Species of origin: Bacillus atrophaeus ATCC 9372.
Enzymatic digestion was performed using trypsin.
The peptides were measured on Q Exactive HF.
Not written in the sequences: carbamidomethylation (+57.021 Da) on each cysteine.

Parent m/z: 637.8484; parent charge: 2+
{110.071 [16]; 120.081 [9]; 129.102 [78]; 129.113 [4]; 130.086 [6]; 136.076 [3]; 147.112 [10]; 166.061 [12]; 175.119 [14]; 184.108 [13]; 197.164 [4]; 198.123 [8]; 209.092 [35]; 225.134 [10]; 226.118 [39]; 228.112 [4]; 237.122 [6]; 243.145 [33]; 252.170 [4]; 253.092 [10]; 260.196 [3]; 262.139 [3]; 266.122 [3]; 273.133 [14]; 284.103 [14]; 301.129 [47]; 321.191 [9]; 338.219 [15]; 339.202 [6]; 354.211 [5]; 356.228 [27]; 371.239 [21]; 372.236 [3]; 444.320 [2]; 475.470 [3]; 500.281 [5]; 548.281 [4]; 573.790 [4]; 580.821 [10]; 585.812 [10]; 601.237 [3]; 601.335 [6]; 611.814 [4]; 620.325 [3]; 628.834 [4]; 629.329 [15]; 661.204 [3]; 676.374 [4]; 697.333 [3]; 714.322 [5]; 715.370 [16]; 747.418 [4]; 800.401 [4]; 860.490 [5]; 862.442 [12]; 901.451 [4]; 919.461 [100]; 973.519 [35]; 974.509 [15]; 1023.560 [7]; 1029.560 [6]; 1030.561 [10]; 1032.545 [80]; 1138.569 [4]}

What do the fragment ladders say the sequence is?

Neutral precursor mass: 1273.682 Da, from m/z 637.8484 at charge 2+.

Take water plus a proton (19.018) as the start and read the y series from the C-terminus:
y1 175.119: +156.101 = R
y3 371.239: +196.120 = a mass that would fit P + V
y4 500.281: +129.042 = E
y5 601.335: +101.054 = T
y6 715.370: +114.035 = N
y7 862.442: +147.072 = F
y8 919.461: +57.019 = G
y9 1032.545: +113.084 = L/I
Interval from the last y ion to the full peptide (MH+): 242.14 = a mass that would fit E + L/I, or K + N

b series, reading in from the N-terminus, initial value a proton (1.007):
b2 243.145: +242.138 = a mass that would fit E + L/I, or K + N
b3 356.228: +113.083 = L/I

Together the steps give <242.138>LGFNTE<196.120>R, with each open stretch written as its mass. Mass does not tell L from I, so L stands for either.

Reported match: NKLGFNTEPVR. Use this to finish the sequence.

242.138 = NK (calculated 242.138)
196.120 = PV (calculated 196.121)
Calculated mass 1273.678 Da; observed 1273.682 Da.

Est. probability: 0.99
Ion assignments: imm(F) at 120.08; imm(R) at 129.11; y1 at 175.12; b2-H2O at 225.13; b2-NH3 at 226.12; b2 at 243.15; b3-H2O at 338.22; b3-NH3 at 339.20; y3-NH3 at 354.21; b3 at 356.23; y3 at 371.24; y4 at 500.28; y10^2 at 580.82; y5 at 601.34; parent-H2O^2 at 628.83; parent-NH3^2 at 629.33; y6 at 715.37; y7 at 862.44; y8-H2O at 901.45; y8 at 919.46; y9 at 1032.55